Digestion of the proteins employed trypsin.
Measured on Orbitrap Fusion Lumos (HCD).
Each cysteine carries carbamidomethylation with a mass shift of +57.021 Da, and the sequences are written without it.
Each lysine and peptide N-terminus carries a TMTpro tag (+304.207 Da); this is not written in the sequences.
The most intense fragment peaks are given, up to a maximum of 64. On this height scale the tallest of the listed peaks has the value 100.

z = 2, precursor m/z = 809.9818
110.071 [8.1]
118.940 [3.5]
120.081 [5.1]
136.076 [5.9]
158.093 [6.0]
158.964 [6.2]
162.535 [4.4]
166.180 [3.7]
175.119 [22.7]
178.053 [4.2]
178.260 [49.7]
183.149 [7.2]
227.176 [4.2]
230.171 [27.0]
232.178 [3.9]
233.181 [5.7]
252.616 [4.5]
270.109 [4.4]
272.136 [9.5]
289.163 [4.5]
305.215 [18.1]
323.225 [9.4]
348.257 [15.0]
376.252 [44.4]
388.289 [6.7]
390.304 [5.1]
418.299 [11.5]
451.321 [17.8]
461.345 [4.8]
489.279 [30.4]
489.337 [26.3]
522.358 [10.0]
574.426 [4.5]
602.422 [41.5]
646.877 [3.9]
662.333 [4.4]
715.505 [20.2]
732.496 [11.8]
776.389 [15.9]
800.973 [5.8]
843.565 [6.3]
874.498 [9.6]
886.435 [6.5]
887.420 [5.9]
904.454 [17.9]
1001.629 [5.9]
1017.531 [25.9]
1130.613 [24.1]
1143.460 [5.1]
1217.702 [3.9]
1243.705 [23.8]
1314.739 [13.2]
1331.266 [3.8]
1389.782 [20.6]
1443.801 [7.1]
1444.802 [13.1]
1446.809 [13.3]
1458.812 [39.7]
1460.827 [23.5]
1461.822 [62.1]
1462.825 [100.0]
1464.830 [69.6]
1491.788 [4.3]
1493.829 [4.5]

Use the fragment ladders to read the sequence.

The precursor is at m/z 809.9818, its charge is 2+, and its neutral mass is 1617.949 Da.

y ladder from the C-terminus, baseline water + proton = 19.018:
y1 175.119: +156.101 = R
y2 289.163: +114.044 = N
y4 489.279: +200.116 = a gap, perhaps L/I + S, or T + V
y(n) 776.389: +287.110 = a gap, perhaps T + W
y(n) 904.454: +128.065 = Q
y(n) 1017.531: +113.077 = L/I
y(n) 1130.613: +113.082 = L/I
y(n) 1243.705: +113.092 = L/I
Last y ion to MH+: 375.25 = A with the terminal +304.21

b series (read from the N-terminus; start 1.007, a proton):
b1 376.252: +375.245 = A with the terminal +304.21
b2 489.337: +113.085 = L/I
b3 602.422: +113.085 = L/I
b4 715.505: +113.083 = L/I
b5 843.565: +128.060 = Q
b7 1001.629: +158.064 = a gap, perhaps A + S, or G + T
b9 1217.702: +216.073 = a gap, perhaps D + T, or E + S
Taking water and the last b ion from MH+ leaves 383.24 = a gap (residues unknown)

Given the precursor mass, the b ion at 1001.629 and the y ion at 489.279 break bonds that are 129.06 apart: E
Given the precursor mass, the b ion at 1217.702 and the y ion at 489.279 break bonds that are 87.02 apart: S
Given the precursor mass, the b ion at 1217.702 and the y ion at 289.163 break bonds that are 113.10 apart: L/I

From these steps alone: ALLLQ<158.064>ESLNR. L is written for L/I.

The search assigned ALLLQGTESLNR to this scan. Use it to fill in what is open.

158.064 = GT (calculated 158.069)
The whole peptide comes to 1617.937 Da, against 1617.949 measured.

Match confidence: 99%
Assigned peaks: b1 = 376.252, b3 = 602.422, y4 = 489.279, b2 = 489.337, y9 = 1017.531, y10 = 1130.613, y11 = 1243.705, y1 = 175.119, b4 = 715.505, whole tag = 305.215, y8 = 904.454, y7 = 776.389, a1 = 348.257, y2-17 = 272.136, y8-18 = 886.435, b5 = 843.565, y1-17 = 158.093, y8-17 = 887.420, b7 = 1001.629, p-18^2+ = 800.973, a2 = 461.345, a3 = 574.426, y2 = 289.163, b9 = 1217.702